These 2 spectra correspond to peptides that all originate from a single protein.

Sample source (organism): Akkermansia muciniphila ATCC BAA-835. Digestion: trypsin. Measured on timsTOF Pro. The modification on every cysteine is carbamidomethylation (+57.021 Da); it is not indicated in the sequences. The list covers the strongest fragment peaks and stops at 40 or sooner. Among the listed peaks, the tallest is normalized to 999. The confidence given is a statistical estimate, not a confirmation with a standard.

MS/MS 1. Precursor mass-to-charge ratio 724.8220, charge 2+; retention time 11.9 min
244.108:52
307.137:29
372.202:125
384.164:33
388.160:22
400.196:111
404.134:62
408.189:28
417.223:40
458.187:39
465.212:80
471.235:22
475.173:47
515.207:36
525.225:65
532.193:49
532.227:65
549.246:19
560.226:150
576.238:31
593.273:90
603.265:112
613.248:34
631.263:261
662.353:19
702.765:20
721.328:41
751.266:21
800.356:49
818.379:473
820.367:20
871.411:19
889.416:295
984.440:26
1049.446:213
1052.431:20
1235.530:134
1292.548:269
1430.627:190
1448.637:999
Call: GVGWCAPQQGTCK
Confidence: 99%
Fragment assignments: 1448.64 (p+); 818.38 (y7+); 889.42 (y8+); 1292.55 (y11+); 631.26 (b6+); 1049.45 (y9+); 560.23 (b5+); 1235.53 (y10+); 372.20 (a4+); 603.27 (a6+); 400.20 (b4+); 593.27 (y5+); 465.21 (y4+); 525.23 (y9++); 404.13 (internal-GWC); 244.11 (internal-GW); 475.17 (internal-GWCA); 721.33 (y6+); 515.21 (internal-WCAP); 613.25 (b6-H2O+); 576.24 (y5-NH3+); 408.19 (y3+); 984.44 (b9+); 871.41 (y8-H2O+)

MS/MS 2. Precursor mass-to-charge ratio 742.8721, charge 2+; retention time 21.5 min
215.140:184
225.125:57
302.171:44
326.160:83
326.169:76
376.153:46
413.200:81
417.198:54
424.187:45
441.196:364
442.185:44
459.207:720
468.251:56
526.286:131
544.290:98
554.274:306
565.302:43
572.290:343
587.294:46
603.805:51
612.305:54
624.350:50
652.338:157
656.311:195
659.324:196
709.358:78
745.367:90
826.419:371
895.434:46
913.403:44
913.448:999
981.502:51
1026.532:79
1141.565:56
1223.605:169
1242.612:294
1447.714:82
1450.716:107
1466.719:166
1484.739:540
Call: EITDISGLTHGVGW
Confidence: 99%
Fragment assignments: 913.45 (y9+); 459.21 (b4+); 1484.74 (p+); 826.42 (y8+); 441.20 (b4-H2O+); 572.29 (b5+); 554.27 (b5-H2O+); 1242.61 (y12+); 659.32 (b6+); 656.31 (y6+); 215.14 (a2+); 1223.61 (b12+); 1026.53 (y10+); 326.17 (b3-H2O+); 225.13 (b2-H2O+); 1141.57 (y11+); 417.20 (internal-TDIS); 895.43 (y9-H2O+)

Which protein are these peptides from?
NIF system FeS cluster assembly NifU N-terminal domain-containing protein (Amuc_1902, B2UNK0).

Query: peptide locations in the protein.
EITDISGLTHGVGW (35-48), GVGWCAPQQGTCK (45-57).

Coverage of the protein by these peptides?
The peptides cover 23 of the 230 residues, i.e. 10%.